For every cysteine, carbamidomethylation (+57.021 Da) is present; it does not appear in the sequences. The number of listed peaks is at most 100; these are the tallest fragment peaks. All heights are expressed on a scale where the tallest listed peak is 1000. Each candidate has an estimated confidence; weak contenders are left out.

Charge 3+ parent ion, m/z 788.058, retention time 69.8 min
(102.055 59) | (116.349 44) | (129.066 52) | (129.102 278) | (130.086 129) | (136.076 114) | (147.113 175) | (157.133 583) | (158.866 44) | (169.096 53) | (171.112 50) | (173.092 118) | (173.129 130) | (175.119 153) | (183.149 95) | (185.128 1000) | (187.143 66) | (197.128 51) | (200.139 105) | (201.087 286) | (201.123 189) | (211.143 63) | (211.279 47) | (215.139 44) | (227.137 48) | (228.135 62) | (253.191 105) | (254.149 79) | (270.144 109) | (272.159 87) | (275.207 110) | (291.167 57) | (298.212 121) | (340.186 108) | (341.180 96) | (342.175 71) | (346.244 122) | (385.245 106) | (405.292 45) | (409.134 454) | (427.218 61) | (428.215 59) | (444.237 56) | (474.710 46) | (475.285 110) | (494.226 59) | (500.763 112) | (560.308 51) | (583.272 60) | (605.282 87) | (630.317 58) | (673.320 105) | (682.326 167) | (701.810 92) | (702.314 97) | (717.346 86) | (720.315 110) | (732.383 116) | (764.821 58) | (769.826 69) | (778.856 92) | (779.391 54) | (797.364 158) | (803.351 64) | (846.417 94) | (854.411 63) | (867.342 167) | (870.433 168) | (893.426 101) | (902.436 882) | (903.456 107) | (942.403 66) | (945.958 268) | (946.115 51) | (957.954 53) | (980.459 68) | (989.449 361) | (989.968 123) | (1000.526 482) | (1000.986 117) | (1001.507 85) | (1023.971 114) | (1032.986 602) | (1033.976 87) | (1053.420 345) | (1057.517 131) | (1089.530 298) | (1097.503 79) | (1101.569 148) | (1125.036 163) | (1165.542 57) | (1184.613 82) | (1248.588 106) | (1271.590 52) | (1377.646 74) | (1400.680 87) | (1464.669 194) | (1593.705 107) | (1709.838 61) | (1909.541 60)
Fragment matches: y1 147.113, y2 275.207, y3 346.244, y4 475.285, y9 1000.526, y9(2+) 500.763, y10 1101.569, y12 1377.646, y13 1464.669, y14 1593.705, y14(2+) 797.364, y16(2+) 902.436, y17(2+) 945.958, y19(2+) 1032.986, y20(2+) 1089.530, y21(2+) 1125.036, b2 185.128, b3 298.212, b4 385.245, y1-H2O 129.102, y1-NH3 130.086, y11-CH4SO 1184.613, y13-CH4SO 1400.680, y16-CH4SO(2+) 870.433, y16-H2O(2+) 893.426, y18-H2O(2+) 980.459, y19-CH4SO(2+) 1000.986, y19-H2O(2+) 1023.971, a2 157.133, int EA-CO 173.092, int IS-CO 173.129, int PI-CO 183.149, int AK 200.139, int EA 201.087, int IS 201.123, int PI 211.143, int AIS-H2O 254.149, int AIS 272.159, int PIE 340.186, int SPIE 427.218, immonium E 102.055
Best match: IAISSSPIESEM[Oxidation]TPDEALEAKK
Confidence: 0.90
Modifications: oxidation on M12; Elemental formula: C100H168N24O39S; Calculated monoisotopic mass: 2361.1621 Da; Share of listed intensity explained: 60%; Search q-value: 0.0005; Order taken from the database: P7-I8, E11-M12, P14-L18

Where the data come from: The sample was obtained from Marchantia polymorpha. Sample details: run type: fraction series; material: thallus with rhizoids; pooled conditions: Tak-1, Tak-2, Mpfer-1, Mpmri-1; extract: strong cation exchange fractionation; fraction: SCX fraction 5. Proteins were digested with trypsin. Mass spectrometer: Q Exactive Plus. Fragmentation method: HCD.